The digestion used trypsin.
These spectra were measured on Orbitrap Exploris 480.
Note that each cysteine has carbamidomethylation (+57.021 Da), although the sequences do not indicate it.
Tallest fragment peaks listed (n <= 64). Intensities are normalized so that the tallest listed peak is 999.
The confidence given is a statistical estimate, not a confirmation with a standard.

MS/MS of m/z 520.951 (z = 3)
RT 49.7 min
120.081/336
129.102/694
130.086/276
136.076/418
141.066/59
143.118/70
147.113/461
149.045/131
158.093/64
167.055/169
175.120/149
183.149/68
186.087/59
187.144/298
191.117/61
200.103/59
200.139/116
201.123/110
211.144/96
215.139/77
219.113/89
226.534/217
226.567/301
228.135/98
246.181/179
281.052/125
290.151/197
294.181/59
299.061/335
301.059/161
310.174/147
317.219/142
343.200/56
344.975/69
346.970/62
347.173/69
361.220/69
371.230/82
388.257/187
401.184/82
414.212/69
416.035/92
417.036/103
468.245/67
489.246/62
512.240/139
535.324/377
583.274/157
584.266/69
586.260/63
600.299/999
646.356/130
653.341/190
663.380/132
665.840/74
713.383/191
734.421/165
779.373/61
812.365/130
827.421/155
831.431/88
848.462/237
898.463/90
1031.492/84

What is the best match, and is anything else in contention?
KLENDINAQFAAVK
P(correct): 0.99

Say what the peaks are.
120.081 -> immonium F | 129.102 -> y1-H2O+ | 130.086 -> y1-NH3+ | 147.113 -> y1+ | 158.093 -> internal-NA-CO | 186.087 -> internal-NA | 191.117 -> internal-FA-CO | 200.103 -> internal-AQ | 200.139 -> internal-IN-CO | 219.113 -> internal-FA | 228.135 -> internal-IN | 246.181 -> y2+ | 290.151 -> internal-FAA | 317.219 -> y3+ | 347.173 -> internal-AQF | 371.230 -> b3+ | 388.257 -> y4+ | 414.212 -> b7++ | 468.245 -> b4-NH3+ | 535.324 -> y5+ | 583.274 -> b5-NH3+ | 600.299 -> b5+ | 646.356 -> y6-NH3+ | 663.380 -> y6+ | 713.383 -> b6+ | 734.421 -> y7+ | 827.421 -> b7+ | 831.431 -> y8-NH3+ | 848.462 -> y8+ | 898.463 -> b8+

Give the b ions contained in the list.
b3, b5, b6, b7 and b8.

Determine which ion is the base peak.
The ion b5+ accounts for m/z 600.299: the first 5 residues (KLEND), charge 1+.